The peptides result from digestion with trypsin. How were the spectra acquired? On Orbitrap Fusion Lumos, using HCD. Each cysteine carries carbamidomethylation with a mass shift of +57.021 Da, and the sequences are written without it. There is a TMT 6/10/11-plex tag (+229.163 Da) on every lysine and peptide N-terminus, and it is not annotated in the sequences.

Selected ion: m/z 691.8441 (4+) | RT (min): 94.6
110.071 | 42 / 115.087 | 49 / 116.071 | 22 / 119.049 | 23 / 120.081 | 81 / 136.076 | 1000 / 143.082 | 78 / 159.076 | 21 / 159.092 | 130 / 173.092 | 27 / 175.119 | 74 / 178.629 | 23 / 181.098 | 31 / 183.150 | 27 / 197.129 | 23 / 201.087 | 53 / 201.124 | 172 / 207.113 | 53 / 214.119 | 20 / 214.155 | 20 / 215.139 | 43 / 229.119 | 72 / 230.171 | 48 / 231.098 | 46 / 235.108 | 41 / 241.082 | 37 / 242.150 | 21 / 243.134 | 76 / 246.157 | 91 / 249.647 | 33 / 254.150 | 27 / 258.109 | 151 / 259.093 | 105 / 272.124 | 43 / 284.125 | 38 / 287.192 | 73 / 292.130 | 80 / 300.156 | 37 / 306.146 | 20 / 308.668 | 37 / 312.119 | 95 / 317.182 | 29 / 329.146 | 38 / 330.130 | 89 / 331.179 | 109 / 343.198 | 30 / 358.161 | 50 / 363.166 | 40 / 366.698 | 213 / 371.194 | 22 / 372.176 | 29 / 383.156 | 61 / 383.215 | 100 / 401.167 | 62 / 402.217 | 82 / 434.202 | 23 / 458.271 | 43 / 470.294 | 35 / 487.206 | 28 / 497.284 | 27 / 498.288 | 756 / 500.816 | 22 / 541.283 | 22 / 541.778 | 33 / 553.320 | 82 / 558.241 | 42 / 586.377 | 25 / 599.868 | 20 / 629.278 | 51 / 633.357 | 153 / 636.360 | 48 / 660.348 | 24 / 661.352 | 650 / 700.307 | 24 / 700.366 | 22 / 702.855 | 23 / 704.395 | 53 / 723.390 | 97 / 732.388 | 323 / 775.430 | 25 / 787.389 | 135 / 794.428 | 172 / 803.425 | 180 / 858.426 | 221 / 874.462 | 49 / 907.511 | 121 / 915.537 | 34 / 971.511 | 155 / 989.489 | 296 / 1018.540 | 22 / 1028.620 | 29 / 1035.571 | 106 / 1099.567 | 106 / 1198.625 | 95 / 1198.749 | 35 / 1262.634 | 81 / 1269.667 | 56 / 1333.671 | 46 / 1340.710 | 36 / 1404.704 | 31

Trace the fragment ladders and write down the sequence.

The precursor ion at m/z 691.8441 carries charge 4+, so its neutral mass is 2763.347 Da.

We read the y series from the C-terminus, starting from water plus a proton (19.018):
y1 175.119: +156.101 = R
y2 246.157: +71.038 = A
y3 383.215: +137.058 = H
y5 553.320: +170.105 = a mass that would fit A + V, or G + L/I
y7 787.389: +234.069 = a mass that would fit M(+15.99) + S
y8 858.426: +71.037 = A
y9 971.511: +113.085 = L/I
y10 1099.567: +128.056 = Q
y11 1262.634: +163.067 = Y
y12 1333.671: +71.037 = A
y13 1404.704: +71.033 = A
Intact peptide (MH+) less the final y ion: 1359.65 = a gap that this step does not resolve

Take a proton (1.007) as the start and read the b series from the N-terminus:
b1 287.192: +286.185 = G with the terminal +229.16
b3 498.288: +211.096 = a mass that would fit N + P
b4 661.352: +163.064 = Y
b5 732.388: +71.036 = A
b6 803.425: +71.037 = A
b7 874.462: +71.037 = A
b8 989.489: +115.027 = D

Joining the ladders at b 989.489 and y 1404.704: 371.17 = a gap that this step does not resolve

Reading, N- to C-terminus: G[gap 211.096]YAAAD[gap 371.17]AAYQLA[gap 234.069][gap 170.105]HAR (unresolved stretches are given as masses). L is written for L/I.

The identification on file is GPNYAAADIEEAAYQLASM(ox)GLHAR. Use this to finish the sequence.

PN weighs 211.096, for the gap of 211.096.
IEE weighs 371.169, for the gap of 371.17.
SM(ox) weighs 234.067, for the gap of 234.069.
GL weighs 170.106, for the gap of 170.105.
Whole peptide: calculated 2763.349 Da, measured 2763.347.

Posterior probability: 99%
Fragment ions:
m/z 110.071: imm. H
m/z 115.087: int. AA-CO
m/z 136.076: imm. Y
m/z 143.082: int. AA
m/z 159.076: int. AS
m/z 173.092: int. EA-CO
m/z 175.119: y1
m/z 201.087: int. EA
m/z 201.124: int. DI-CO
m/z 207.113: int. YA-CO
m/z 214.119: int. AAA
m/z 214.155: int. QL-CO
m/z 215.139: int. IE-CO
m/z 229.119: int. DI
m/z 230.171: tag ion
m/z 231.098: int. EE-CO
m/z 235.108: int. YA
m/z 241.082: int. EE-H2O
m/z 242.150: int. QL
m/z 243.134: int. IE
m/z 246.157: y2
m/z 258.109: int. AAD
m/z 259.093: int. EE
m/z 272.124: int. EAA
m/z 287.192: b1
m/z 292.130: int. YQ
m/z 300.156: int. ADI
m/z 306.146: int. YAA
m/z 312.119: int. EEA-H2O
m/z 329.146: int. AAAD
m/z 330.130: int. EEA
m/z 358.161: int. DIE
m/z 363.166: int. AYQ
m/z 371.194: int. AADI
m/z 372.176: int. IEE
m/z 383.215: y3
m/z 401.167: int. EEAA
m/z 434.202: int. AAYQ
m/z 470.294: a3
m/z 487.206: int. DIEE
m/z 498.288: b3
m/z 541.283: y10-H2O++
m/z 541.778: y10-NH3++
m/z 553.320: y5
m/z 633.357: a4
m/z 636.360: y6-CH4SO
m/z 661.352: b4
m/z 702.855: y13++
m/z 704.395: a5
m/z 723.390: y7-CH4SO
m/z 732.388: b5
m/z 775.430: a6
m/z 787.389: y7
m/z 794.428: y8-CH4SO
m/z 803.425: b6
m/z 858.426: y8
m/z 874.462: b7
m/z 907.511: y9-CH4SO
m/z 971.511: y9
m/z 989.489: b8
m/z 1035.571: y10-CH4SO
m/z 1099.567: y10
m/z 1198.625: y11-CH4SO
m/z 1262.634: y11
m/z 1269.667: y12-CH4SO
m/z 1333.671: y12
m/z 1340.710: y13-CH4SO
m/z 1404.704: y13